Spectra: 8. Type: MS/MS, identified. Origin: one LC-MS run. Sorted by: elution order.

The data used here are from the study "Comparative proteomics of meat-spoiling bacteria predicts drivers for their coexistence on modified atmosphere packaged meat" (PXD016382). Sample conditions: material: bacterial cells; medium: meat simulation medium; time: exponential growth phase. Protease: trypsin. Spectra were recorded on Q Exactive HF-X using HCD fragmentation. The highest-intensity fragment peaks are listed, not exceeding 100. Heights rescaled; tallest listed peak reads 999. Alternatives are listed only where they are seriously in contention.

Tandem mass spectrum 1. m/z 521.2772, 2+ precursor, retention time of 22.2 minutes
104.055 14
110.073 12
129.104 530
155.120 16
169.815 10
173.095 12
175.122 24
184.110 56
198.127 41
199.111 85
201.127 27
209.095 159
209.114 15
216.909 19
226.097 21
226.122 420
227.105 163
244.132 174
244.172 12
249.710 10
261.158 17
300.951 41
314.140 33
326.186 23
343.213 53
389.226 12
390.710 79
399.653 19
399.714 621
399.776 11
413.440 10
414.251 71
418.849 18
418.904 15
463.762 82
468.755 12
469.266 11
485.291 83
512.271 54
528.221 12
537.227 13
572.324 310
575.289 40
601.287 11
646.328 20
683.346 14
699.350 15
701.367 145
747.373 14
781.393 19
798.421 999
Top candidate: DKPESAAPAR
Chance of being right: 99%
Calculated mass: 1040.5251 Da; Matched intensity: 71%; Source protein: RNA-binding protein S1 (CKN69_09270, A0A2R8A3D4); Termini: one end was not made by the enzyme
Ions assigned: y1 = 175.122 | y3 = 343.213 | y4 = 414.251 | y5 = 485.291 | y6 = 572.324 | y7 = 701.367 | y8 = 798.421 | y8++ = 399.714 | y9++ = 463.762 | b2 = 244.132 | y3-NH3 = 326.186 | y8-NH3 = 781.393 | y8-H2O++ = 390.710 | b2-H2O = 226.122 | b2-NH3 = 227.105 | prec-H2O++ = 512.271 | int(PES) = 314.140

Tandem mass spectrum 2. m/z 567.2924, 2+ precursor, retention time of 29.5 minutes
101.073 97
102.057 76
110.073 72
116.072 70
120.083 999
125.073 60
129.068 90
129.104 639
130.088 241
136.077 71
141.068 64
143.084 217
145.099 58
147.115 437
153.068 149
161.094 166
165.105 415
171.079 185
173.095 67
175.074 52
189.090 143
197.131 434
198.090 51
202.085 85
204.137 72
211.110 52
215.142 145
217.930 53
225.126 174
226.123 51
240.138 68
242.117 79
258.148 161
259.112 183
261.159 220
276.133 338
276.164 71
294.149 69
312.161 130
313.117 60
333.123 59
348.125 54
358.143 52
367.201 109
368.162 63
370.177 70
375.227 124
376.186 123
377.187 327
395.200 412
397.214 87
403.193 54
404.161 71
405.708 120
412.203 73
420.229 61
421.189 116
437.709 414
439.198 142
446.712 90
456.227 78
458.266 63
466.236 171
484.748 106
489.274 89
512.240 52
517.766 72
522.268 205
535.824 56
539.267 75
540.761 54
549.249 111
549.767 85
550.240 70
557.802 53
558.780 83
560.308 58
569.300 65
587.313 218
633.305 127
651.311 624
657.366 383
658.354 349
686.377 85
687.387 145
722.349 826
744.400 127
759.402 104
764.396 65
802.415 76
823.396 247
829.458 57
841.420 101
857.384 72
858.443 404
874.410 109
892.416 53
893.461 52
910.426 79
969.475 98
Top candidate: FQNSPAIN[+0.9840]NK
Chance of being right: 90%
Alternative assignments: FQNSPAINN[+0.9840]K (prob. 10%)
Calculated mass: 1132.5513 Da; Matched intensity: 29%
Ions assigned, assuming the first: y1 = 147.115 | y2 = 261.159 | y3 = 376.186 | y4 = 489.274 | y5 = 560.308 | y6 = 657.366 | y7 = 744.400 | y8 = 858.443 | y1-H2O = 129.104 | y1-NH3 = 130.088 | y8-NH3 = 841.420 | y9-NH3 = 969.475 | y9-H2O++ = 484.748 | b2-NH3 = 259.112 | prec-NH3++ = 558.780 | int(NSPA) = 370.177 | int(PAIN[+0.9840]) = 397.214 | Imm-Q = 101.073 | Imm-F = 120.083

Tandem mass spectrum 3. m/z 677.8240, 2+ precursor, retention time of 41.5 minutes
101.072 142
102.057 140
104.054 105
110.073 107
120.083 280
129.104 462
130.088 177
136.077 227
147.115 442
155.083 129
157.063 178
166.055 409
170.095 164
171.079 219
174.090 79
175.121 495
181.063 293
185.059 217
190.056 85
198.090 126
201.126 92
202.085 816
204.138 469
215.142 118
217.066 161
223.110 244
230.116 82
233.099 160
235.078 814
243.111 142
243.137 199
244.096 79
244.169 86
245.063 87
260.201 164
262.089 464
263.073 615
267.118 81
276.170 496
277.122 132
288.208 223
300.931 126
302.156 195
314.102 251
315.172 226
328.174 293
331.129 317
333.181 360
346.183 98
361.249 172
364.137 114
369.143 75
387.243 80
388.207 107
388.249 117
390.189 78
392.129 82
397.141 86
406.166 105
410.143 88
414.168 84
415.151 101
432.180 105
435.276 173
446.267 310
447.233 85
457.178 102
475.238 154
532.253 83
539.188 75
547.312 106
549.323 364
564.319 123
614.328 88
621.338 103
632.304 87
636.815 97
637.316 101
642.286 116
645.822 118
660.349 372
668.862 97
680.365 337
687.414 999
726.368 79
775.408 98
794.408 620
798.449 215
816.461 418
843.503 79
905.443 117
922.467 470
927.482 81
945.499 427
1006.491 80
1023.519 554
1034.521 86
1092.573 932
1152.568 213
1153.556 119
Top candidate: SNETQNMNFIR selected as M+1
Chance of being right: 99%
Calculated mass: 1352.6143 Da; Matched intensity: 28%
Ions assigned: y1 = 175.121 | y2 = 288.208 | y3 = 435.276 | y4 = 549.323 | y5 = 680.365 | y6 = 794.408 | y7 = 922.467 | y8 = 1023.519 | y9 = 1152.568 | b2 = 202.085 | b3 = 331.129 | b4 = 432.180 | y7-NH3 = 905.443 | y8-NH3 = 1006.491 | b2-NH3 = 185.059 | b3-NH3 = 314.102 | b4-H2O = 414.168 | b4-NH3 = 415.151 | a2 = 174.090 | Imm-Q = 101.072 | Imm-E = 102.057 | Imm-M = 104.054 | Imm-F = 120.083

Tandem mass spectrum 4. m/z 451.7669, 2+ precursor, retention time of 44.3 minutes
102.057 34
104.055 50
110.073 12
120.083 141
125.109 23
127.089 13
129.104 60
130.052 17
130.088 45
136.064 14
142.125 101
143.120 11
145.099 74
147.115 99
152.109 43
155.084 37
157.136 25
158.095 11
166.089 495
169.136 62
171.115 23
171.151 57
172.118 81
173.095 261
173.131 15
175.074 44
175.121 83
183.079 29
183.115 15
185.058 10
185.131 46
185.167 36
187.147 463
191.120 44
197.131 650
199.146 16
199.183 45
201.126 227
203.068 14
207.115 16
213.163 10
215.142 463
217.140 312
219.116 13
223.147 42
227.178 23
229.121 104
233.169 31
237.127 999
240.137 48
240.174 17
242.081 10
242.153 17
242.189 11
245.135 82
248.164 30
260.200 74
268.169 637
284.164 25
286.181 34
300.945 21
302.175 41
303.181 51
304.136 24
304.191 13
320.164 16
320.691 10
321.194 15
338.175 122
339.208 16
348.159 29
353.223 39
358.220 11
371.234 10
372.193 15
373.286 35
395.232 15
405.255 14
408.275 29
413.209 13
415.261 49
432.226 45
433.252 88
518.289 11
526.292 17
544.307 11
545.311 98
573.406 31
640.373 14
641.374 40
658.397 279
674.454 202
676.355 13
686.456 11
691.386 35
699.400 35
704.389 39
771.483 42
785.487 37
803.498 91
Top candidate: MILLEQR
Chance of being right: 85%
Calculated mass: 901.5055 Da; Matched intensity: 14%; Termini: one end was not made by the enzyme
Ions assigned: y1 = 175.121 | y2 = 303.181 | y3 = 432.226 | y4 = 545.311 | y5 = 658.397 | y6 = 771.483 | b2 = 245.135 | b3 = 358.220 | y1-NH3 = 158.095 | y5-NH3 = 641.374 | a2 = 217.140 | Imm-E = 102.057 | Imm-M = 104.055

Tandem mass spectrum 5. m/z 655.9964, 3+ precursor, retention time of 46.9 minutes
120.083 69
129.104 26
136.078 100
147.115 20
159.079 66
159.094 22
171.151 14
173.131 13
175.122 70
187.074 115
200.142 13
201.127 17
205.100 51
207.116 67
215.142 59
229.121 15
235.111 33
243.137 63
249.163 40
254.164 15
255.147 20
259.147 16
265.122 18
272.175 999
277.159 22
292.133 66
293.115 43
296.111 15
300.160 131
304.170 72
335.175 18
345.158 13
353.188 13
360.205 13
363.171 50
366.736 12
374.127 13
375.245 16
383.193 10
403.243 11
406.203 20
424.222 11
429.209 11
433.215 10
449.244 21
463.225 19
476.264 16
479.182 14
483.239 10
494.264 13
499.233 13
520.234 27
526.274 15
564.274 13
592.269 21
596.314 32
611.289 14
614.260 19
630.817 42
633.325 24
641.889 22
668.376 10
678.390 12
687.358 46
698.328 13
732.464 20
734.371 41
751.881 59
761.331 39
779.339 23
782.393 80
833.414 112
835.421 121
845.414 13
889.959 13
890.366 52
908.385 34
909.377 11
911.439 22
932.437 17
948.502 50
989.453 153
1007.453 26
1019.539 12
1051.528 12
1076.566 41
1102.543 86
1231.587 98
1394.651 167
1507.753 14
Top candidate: DAIYEIGSFSQPNRDPR selected as M+1
Chance of being right: 90%
Calculated mass: 1963.9388 Da; Matched intensity: 57%; Source protein: NUDIX hydrolase (CKN69_05905, A0A7Z8G542)
Ions assigned: y1 = 175.122 | y2 = 272.175 | y11++ = 630.817 | y12++ = 687.358 | y13++ = 751.881 | y14++ = 833.414 | y15++ = 889.959 | b2 = 187.074 | b3 = 300.160 | b4 = 463.225 | b5 = 592.269 | y2-H2O = 254.164 | y2-NH3 = 255.147 | a2 = 159.079 | a5 = 564.274 | int(SF-CO) = 207.116 | int(EI-CO) = 215.142 | int(SF) = 235.111 | int(EI) = 243.137 | int(IY-CO) = 249.163 | int(YE-CO) = 265.122 | int(IY) = 277.159 | int(GSF) = 292.133 | int(YE) = 293.115 | int(FSQ-H2O) = 345.158 | int(FSQ) = 363.171 | int(IYE) = 406.203 | int(PNRD) = 483.239 | Imm-F = 120.083 | Imm-Y = 136.078

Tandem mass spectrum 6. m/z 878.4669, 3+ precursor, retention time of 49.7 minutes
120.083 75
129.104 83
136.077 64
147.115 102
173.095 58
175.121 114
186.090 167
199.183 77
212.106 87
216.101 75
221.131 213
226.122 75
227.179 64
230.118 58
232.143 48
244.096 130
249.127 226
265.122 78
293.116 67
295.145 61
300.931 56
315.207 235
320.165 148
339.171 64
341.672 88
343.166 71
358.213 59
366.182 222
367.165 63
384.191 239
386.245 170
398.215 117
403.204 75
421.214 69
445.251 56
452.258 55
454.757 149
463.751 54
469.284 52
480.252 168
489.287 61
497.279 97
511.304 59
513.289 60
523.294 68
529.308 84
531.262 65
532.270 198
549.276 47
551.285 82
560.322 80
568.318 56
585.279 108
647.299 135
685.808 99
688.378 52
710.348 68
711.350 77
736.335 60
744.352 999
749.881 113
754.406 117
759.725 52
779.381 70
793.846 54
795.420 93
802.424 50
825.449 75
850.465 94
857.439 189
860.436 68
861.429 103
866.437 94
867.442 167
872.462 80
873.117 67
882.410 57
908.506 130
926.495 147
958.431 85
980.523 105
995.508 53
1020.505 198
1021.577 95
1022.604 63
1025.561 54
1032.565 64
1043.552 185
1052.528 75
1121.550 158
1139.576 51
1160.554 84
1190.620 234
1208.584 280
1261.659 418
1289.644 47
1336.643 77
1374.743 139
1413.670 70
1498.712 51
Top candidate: ARGDANPILLIDENDVTAGHAASVGR selected as M+1
Chance of being right: 85%
Alternative assignments: ARGDANPLLLIDENDVTAGHAASVGR selected as M+1 (prob. 5%)
Calculated mass: 2631.3365 Da; Matched intensity: 15%
Ions assigned, assuming the first: y1 = 175.121 | y2 = 232.143 | y5 = 489.287 | y6 = 560.322 | y8 = 754.406 | y9 = 825.449 | y10 = 926.495 | y10++ = 463.751 | y11 = 1025.561 | y11++ = 513.289 | y15 = 1498.712 | b6 = 585.279 | b7++ = 341.672 | b8 = 795.420 | b8++ = 398.215 | b9 = 908.506 | b9++ = 454.757 | b10++ = 511.304 | prec-NH3+++ = 872.462

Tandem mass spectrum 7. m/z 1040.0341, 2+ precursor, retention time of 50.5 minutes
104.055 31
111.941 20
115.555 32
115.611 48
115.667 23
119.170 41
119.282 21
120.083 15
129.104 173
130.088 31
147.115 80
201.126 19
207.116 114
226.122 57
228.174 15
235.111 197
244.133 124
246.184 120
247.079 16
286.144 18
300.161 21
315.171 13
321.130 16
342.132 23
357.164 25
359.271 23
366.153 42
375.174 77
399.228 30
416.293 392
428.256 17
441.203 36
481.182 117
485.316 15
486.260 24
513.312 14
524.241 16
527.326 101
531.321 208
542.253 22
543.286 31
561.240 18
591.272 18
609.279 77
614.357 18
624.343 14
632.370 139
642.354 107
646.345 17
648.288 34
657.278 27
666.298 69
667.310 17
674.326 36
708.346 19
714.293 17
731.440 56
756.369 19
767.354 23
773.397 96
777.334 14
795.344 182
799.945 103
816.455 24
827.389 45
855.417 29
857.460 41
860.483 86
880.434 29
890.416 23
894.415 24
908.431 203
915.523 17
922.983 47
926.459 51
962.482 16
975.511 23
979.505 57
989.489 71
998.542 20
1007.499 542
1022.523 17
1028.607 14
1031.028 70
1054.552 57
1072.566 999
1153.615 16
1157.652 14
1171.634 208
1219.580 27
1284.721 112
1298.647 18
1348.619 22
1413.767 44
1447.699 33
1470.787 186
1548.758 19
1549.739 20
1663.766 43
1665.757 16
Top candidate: SFMDKGELVPDEVTN[+0.9840]GIVK
Chance of being right: 99%
Calculated mass: 2078.0242 Da; Matched intensity: 83%; Source protein: Adenylate kinase (adk, A0AAW8RAN2)
Ions assigned: y1 = 147.115 | y2 = 246.184 | y3 = 359.271 | y4 = 416.293 | y5 = 531.321 | y6 = 632.370 | y7 = 731.440 | y8 = 860.483 | y9 = 975.511 | y10 = 1072.566 | y11 = 1171.634 | y12 = 1284.721 | y13 = 1413.767 | y14 = 1470.787 | y15++ = 799.945 | y16++ = 857.460 | y17++ = 922.983 | b2 = 235.111 | b3 = 366.153 | b4 = 481.182 | b5 = 609.279 | b6 = 666.298 | b7 = 795.344 | b8 = 908.431 | b9 = 1007.499 | b11 = 1219.580 | b12 = 1348.619 | b13 = 1447.699 | b14 = 1548.758 | b15 = 1663.766 | y1-H2O = 129.104 | y1-NH3 = 130.088 | y2-H2O = 228.174 | y6-H2O = 614.357 | y10-H2O = 1054.552 | y11-H2O = 1153.615 | b5-H2O = 591.272 | b6-H2O = 648.288 | b7-H2O = 777.334 | b8-H2O = 890.416 | b9-H2O = 989.489 | a2 = 207.116 | a7 = 767.354 | a8 = 880.434 | a9 = 979.505 | prec-H2O++ = 1031.028 | int(VT) = 201.126 | int(DK) = 244.133 | int(MD) = 247.079 | int(N[+0.9840]GI) = 286.144 | int(GEL) = 300.161 | int(KGE) = 315.171 | int(PDE) = 342.132 | int(MDK) = 375.174 | int(GELV) = 399.228 | int(KGEL) = 428.256 | int(VPDE) = 441.203 | int(PDEVT) = 542.253 | int(PDEVTN[+0.9840]) = 657.278 | Imm-M = 104.055 | Imm-F = 120.083

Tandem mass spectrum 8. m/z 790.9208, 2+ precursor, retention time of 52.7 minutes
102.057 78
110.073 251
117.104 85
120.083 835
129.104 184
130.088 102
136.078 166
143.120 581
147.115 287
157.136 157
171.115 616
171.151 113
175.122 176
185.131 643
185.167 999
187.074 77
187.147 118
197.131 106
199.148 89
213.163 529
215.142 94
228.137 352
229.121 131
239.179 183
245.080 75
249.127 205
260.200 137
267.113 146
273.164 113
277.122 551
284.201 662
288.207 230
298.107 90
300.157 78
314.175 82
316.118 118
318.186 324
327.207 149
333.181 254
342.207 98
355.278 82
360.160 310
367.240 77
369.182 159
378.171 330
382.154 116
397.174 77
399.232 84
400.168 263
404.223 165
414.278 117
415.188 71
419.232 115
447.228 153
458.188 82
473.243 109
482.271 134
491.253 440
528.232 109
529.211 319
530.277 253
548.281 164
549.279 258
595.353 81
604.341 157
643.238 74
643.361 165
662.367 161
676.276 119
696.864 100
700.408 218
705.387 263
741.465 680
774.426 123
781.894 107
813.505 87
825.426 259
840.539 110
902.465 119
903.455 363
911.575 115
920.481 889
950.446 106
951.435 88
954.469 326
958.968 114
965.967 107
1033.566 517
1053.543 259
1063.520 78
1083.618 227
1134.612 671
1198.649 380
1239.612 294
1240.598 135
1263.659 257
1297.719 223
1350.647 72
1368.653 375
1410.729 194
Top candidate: AVFETIQSTLSAGEK
Chance of being right: 99%
Calculated mass: 1579.8094 Da; Matched intensity: 38%; Source protein: DNA-binding protein HU (CKN69_10455, A0A2R8A0F1); Termini: one end was not made by the enzyme
Ions assigned: y1 = 147.115 | y3 = 333.181 | y4 = 404.223 | y5 = 491.253 | y6 = 604.341 | y7 = 705.387 | y9 = 920.481 | y10 = 1033.566 | y11 = 1134.612 | y12 = 1263.659 | y13 = 1410.729 | b2 = 171.115 | b3 = 318.186 | b4 = 447.228 | b5 = 548.281 | y1-H2O = 129.104 | y1-NH3 = 130.088 | y5-H2O = 473.243 | y9-H2O = 902.465 | y9-NH3 = 903.455 | y13-H2O++ = 696.864 | a2 = 143.120 | a4 = 419.232 | int(FET-H2O) = 360.160 | int(FET) = 378.171 | Imm-E = 102.057 | Imm-F = 120.083